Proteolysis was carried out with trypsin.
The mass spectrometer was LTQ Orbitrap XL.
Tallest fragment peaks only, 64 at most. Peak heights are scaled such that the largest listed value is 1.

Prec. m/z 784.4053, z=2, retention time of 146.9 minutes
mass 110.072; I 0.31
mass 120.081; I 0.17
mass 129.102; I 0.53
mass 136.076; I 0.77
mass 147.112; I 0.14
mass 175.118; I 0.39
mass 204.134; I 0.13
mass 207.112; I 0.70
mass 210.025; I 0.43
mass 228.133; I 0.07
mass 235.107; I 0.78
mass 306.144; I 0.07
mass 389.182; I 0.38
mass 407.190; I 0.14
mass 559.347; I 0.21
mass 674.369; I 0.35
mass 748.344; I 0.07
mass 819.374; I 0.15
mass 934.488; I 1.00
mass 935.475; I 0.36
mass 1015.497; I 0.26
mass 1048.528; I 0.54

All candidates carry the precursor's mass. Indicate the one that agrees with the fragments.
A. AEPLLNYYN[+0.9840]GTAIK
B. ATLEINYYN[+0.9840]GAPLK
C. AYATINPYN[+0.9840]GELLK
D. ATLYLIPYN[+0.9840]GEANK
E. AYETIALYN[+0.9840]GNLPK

Pick C, AYATINPYN[+0.9840]GELLK. Matched b and y ions stand at 1 for A, 1 for B, 8 for C, 1 for D and 2 for E.

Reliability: 0.98
Identified fragments: y1-H2O (129.102), immonium Y (136.076), y1 (147.112), a2 (207.112), internal IN (228.133), b2 (235.107), b3 (306.144), b4-H2O (389.182), b4 (407.190), y5 (559.347), y6 (674.369), y8 (934.488), y9 (1048.528)